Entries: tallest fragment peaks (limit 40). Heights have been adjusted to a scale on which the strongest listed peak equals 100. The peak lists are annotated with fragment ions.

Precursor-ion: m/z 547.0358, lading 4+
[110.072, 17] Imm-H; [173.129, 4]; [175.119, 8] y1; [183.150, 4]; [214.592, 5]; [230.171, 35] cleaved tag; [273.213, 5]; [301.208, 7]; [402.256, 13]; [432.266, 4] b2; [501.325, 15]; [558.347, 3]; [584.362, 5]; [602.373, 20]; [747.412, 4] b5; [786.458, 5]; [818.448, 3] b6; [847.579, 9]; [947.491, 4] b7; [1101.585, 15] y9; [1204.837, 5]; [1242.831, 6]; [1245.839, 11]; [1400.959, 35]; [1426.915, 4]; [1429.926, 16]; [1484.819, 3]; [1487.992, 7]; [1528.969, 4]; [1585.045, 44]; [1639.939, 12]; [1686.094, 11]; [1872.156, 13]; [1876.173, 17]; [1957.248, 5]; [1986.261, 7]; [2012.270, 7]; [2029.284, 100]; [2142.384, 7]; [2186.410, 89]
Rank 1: [TMT6plex]-TTVSEAEHPLLC[Carbamidomethyl]EGTRR
Confidence: highly likely
Mods: a TMT 6/10/11-plex tag on the N-terminus and carbamidomethylation on C12; Molecular formula: C88[13C]4H154N27[15N]O31S; Error: -0.9 ppm; Intensity explained: 15%

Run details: Species sampled: Homo sapiens. Digestion was done with trypsin. Acquired on Q Exactive HF-X. Peaks come from MaxQuant's processed lists, in which most multiply charged fragments are given as 1+.